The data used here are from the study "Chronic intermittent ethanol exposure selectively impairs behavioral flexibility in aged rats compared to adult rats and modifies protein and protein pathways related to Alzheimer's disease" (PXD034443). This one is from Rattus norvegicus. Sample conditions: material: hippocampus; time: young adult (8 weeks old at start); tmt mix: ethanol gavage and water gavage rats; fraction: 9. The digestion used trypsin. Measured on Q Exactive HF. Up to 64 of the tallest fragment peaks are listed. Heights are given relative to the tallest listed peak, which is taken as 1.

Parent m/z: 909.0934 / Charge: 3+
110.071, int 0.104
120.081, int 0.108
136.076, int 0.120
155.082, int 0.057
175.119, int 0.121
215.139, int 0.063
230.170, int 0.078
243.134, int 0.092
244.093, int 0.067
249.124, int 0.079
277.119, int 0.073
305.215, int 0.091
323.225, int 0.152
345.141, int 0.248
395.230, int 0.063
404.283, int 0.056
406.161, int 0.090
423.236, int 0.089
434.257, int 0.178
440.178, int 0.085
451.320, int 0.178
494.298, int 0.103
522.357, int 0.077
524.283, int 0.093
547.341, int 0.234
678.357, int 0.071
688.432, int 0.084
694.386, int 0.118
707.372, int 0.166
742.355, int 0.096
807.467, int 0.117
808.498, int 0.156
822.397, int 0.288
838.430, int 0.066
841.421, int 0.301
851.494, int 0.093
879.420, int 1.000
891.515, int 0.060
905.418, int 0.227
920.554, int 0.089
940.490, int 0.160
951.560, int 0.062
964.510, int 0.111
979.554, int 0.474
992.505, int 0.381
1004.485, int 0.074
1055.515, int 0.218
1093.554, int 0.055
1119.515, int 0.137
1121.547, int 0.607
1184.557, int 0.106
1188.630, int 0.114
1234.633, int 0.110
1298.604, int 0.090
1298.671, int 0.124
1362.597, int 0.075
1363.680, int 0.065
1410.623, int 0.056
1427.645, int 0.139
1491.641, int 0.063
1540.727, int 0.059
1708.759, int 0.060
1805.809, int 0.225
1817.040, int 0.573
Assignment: [+304.2071]-ELC[+57.0215]DGLELENEDVYM[+15.9949]ATTFR, 99%
Formula: C110[13C]7H182N26[15N]2O42S2
Theoretical neutral mass: 2724.2583 Da
Share of listed intensity explained: 61%
Bond coverage: 16 of 19
Taxon: Rattus norvegicus
Peaks accounted for:
879.420  b5+
1121.547  b7+
992.505  b6+
841.421  y7-CH4SO+
822.397  b4+
547.341  b2+
905.418  y7+
1055.515  y9-CH4SO+
434.257  b1+
707.372  b3+
940.490  y8-CH4SO+
1427.645  y12-CH4SO+
1119.515  y9+
175.119  y1+
136.076  imm Y
964.510  a6+
1234.633  b8+
120.081  imm F
1184.557  y10-CH4SO+
742.355  y6+
524.283  y4+
243.134  int(LE)
305.215  tag ion
1298.604  y11-CH4SO+
423.236  y3+
249.124  int(TF)
1362.597  y11+
1004.485  y8+
678.357  y6-CH4SO+
244.093  int(EN)
1363.680  b9+
1491.641  y12+
215.139  int(LE-CO)
1540.727  y13-CH4SO+
1093.554  a7+
Apparently also in the isolation window: [+304.2071]-QFNLIPPIC[+57.0215]EQAEYHMFQR (3+), giving b3+ 694.386, b4+ 807.467, b5+ 920.554, y13+ 1708.759, y14+ 1805.809